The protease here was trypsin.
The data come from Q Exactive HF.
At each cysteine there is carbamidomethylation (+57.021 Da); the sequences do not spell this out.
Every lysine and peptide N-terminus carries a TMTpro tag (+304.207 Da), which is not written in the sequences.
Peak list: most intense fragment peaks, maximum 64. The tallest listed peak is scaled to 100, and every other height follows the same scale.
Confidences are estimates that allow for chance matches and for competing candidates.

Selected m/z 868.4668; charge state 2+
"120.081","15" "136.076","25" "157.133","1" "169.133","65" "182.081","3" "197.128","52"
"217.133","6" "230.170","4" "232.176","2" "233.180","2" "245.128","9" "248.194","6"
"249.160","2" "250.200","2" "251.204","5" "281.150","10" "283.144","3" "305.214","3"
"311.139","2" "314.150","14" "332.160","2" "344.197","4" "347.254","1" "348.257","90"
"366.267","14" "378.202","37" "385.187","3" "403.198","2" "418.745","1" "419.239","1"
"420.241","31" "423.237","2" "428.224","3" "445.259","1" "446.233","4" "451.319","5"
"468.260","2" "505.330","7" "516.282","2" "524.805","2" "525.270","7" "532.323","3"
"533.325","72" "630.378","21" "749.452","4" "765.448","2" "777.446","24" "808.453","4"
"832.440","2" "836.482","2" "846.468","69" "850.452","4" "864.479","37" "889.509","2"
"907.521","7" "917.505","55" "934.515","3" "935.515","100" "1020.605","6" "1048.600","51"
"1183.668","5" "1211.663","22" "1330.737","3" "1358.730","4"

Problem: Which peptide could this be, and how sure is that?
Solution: DIPFSAIYFPVY
Estimated probability: 99%
Lower-ranked matches: n/a

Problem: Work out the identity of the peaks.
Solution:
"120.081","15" [imm. F] "136.076","25" [imm. Y] "157.133","1" [unassigned] "169.133","65" [int PV-CO] "182.081","3" [y1] "197.128","52" [int PV]
"217.133","6" [int PF-CO] "230.170","4" [unassigned] "232.176","2" [unassigned] "233.180","2" [unassigned] "245.128","9" [int PF] "248.194","6" [unassigned]
"249.160","2" [unassigned] "250.200","2" [unassigned] "251.204","5" [unassigned] "281.150","10" [y2] "283.144","3" [int YF-CO] "305.214","3" [whole tag]
"311.139","2" [int YF] "314.150","14" [int PFS-H2O] "332.160","2" [int PFS] "344.197","4" [int FPV] "347.254","1" [unassigned] "348.257","90" [unassigned]
"366.267","14" [unassigned] "378.202","37" [y3] "385.187","3" [unassigned] "403.198","2" [int PFSA] "418.745","1" [unassigned] "419.239","1" [unassigned]
"420.241","31" [b1] "423.237","2" [unassigned] "428.224","3" [unassigned] "445.259","1" [unassigned] "446.233","4" [unassigned] "451.319","5" [unassigned]
"468.260","2" [unassigned] "505.330","7" [a2] "516.282","2" [int PFSAI] "524.805","2" [unassigned] "525.270","7" [y4] "532.323","3" [unassigned]
"533.325","72" [b2] "630.378","21" [b3] "749.452","4" [a4] "765.448","2" [unassigned] "777.446","24" [b4] "808.453","4" [unassigned]
"832.440","2" [unassigned] "836.482","2" [a5] "846.468","69" [b5-H2O] "850.452","4" [unassigned] "864.479","37" [b5] "889.509","2" [unassigned]
"907.521","7" [a6] "917.505","55" [b6-H2O] "934.515","3" [unassigned] "935.515","100" [b6] "1020.605","6" [a7] "1048.600","51" [b7]
"1183.668","5" [a8] "1211.663","22" [b8] "1330.737","3" [a9] "1358.730","4" [b9]